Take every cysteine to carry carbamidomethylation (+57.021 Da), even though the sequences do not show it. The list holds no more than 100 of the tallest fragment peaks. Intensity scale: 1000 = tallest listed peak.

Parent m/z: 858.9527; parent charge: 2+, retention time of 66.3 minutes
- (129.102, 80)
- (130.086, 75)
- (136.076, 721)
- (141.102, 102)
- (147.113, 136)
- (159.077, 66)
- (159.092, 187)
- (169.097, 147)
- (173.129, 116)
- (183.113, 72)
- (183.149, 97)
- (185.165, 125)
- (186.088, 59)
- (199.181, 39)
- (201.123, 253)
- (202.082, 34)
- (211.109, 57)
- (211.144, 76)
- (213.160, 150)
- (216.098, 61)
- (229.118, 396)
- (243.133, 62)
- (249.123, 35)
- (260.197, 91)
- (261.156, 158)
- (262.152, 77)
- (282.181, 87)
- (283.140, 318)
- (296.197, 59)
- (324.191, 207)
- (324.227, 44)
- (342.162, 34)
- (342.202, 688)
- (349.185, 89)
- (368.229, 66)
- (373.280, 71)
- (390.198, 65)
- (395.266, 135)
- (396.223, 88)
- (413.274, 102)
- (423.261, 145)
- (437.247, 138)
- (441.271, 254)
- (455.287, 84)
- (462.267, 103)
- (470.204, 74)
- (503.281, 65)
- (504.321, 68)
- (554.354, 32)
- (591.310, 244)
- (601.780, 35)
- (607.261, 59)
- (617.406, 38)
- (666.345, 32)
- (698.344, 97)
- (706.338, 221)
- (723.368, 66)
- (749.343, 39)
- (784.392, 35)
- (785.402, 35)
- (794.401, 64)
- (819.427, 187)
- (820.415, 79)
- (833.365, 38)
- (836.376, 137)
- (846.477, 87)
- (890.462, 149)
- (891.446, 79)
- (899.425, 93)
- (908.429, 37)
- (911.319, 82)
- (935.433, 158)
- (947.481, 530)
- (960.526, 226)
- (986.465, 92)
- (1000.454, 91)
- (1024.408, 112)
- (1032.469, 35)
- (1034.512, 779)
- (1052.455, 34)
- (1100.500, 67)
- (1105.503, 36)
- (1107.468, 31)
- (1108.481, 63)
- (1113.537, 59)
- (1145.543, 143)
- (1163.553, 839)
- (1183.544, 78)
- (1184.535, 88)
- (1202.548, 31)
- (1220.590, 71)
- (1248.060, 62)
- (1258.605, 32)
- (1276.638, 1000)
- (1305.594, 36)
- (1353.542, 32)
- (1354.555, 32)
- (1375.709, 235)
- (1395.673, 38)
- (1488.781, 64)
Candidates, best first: {"EVLVIESGAIDELSSR": 0.99}
PTMs: none
Formula: C73H125N19O28
Precursor error: -1.9 ppm
Bond coverage: 13 of 15
Neutral mass: 1715.891 Da
Stretches of unproven order: E1-V2, S15-R16
Peak identities:
185.165	VL-CO internal
201.123	a2
211.109	b2-H2O
213.160	VL internal
216.098	SGA internal
229.118	b2
243.133	IE internal
262.152	y2
324.191	b3-H2O
342.202	b3
349.185	y3
413.274	a4
423.261	b4-H2O
441.271	b4
455.287	LVIE internal
462.267	y4
554.354	b5
591.310	y5
706.338	y6
819.427	y7
890.462	y8
947.481	y9
1034.512	y10
1145.543	y11-H2O
1163.553	y11
1276.638	y12
1375.709	y13
1488.781	y14

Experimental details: Digestion of the proteins employed trypsin. Mass spectrometer: Q Exactive. Fragmentation method: HCD.